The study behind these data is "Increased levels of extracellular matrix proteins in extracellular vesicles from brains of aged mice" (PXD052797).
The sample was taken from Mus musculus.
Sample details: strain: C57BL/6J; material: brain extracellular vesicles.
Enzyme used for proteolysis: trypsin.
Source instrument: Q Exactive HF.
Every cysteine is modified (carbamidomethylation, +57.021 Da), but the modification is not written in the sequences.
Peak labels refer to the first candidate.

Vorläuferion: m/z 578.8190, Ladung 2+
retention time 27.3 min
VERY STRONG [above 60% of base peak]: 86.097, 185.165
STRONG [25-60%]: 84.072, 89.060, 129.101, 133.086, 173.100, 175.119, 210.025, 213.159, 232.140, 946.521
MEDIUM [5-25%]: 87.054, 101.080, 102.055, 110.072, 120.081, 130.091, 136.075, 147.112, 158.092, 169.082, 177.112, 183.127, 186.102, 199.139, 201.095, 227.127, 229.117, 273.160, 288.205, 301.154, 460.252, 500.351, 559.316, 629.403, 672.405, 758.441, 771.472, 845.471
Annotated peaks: 175.12 is y1 +R, 232.14 is y2 +G, 460.25 is y4 +LD, 559.32 is y5 +V, 672.41 is y6 +L, 771.47 is y7 +V, 158.09 is y1-NH3, 86.10 is immonium L/I, 102.06 is immonium E
Candidate: AEGQVLVLDGR, near certain
Mods: none
Monoisotopic mass: 1155.6248 Da
Precursor mass error: -1.2 ppm
Explained intensity: 27%
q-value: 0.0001
Organism: Mus musculus